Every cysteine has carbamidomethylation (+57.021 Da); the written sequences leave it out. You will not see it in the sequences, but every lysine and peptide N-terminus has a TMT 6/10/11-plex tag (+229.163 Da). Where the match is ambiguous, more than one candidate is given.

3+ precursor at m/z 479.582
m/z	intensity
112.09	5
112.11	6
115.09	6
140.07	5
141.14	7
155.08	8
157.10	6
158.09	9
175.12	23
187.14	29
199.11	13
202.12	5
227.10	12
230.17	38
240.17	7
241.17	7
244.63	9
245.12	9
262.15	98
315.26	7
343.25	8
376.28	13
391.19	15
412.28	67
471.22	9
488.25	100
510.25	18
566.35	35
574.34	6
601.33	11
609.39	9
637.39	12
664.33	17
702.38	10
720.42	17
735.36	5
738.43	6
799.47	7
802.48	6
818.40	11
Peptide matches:
  IS[Phospho]PGATLPESR [confident, 99%]
PTMs: phosphorylation on S2; Chemical formula: C56[13C]4H103N15[15N]O22P; Monoisotopic mass: 1435.7275 Da; Intensity explained: 80%; Organism: Homo sapiens
Fragment ions: 112.09 (immonium R-NH3); 155.08 (internal PG); 158.09 (y1-NH3); 175.12 (y1); 199.11 (internal PE-CO); 227.10 (internal PE); 230.17 (intact tag); 244.63 (y4(2+)); 245.12 (y2-NH3); 262.15 (y2); 315.26 (a1); 343.25 (b1); 391.19 (y3); 412.28 (b2-H3PO4); 471.22 (y4-NH3); 488.25 (y4); 510.25 (b2); 566.35 (b4-H3PO4); 601.33 (y5); 637.39 (b5-H3PO4); 664.33 (b4); 702.38 (y6); 735.36 (b5); 738.43 (b6-H3PO4); 818.40 (b6-H2O)

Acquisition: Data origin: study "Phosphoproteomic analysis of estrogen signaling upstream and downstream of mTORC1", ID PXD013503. Species: Homo sapiens. Conditions of this sample: strain: MCF-7; material: cells; mixed conditions: estrogen; estrogen plus rapamycin. Note that the instrument was Q Exactive.